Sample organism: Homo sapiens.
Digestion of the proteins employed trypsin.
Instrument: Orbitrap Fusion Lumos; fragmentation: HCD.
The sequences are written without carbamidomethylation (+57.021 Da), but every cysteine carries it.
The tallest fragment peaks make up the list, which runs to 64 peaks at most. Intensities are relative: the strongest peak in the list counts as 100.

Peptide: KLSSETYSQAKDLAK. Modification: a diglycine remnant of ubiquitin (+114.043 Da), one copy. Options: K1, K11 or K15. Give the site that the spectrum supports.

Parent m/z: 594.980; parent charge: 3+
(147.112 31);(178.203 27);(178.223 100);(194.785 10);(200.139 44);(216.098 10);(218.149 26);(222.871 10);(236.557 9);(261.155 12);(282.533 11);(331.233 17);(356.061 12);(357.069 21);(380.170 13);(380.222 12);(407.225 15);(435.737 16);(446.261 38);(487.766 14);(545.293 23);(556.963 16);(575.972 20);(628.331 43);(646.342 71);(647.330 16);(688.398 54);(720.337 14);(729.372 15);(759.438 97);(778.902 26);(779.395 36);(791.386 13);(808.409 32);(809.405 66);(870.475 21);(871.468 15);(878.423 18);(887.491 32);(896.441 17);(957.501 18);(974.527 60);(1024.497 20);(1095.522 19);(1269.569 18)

The site is K11, that is, KLSSETYSQAK(+114.04)DLAK. y1 at 147.112, y2 at 218.149 and y4 at 446.261: consistent with K11, not with K15. Evidence: b6 at 646.342, y6 at 759.438 and b7 at 809.405. Fits K11. Does not fit K1.

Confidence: secure
Interpreted peaks: y6 759.438 | b6 646.342 | b7 809.405 | y8 974.527 | y5 688.398 | y2-H2O 200.139 | b6-H2O 628.331 | y4 446.261 | y7 887.491 | y1 147.112 | y2 218.149 | b5 545.293 | y7-NH3 870.475 | b9 1024.497 | b10 1095.522 | b8-H2O 878.423 | y8-NH3 957.501 | b8 896.441 | y3 331.233 | y7-NH3(2+) 435.737 | y8(2+) 487.766 | b7-H2O 791.386 | y6(2+) 380.222 | internal SQ 216.098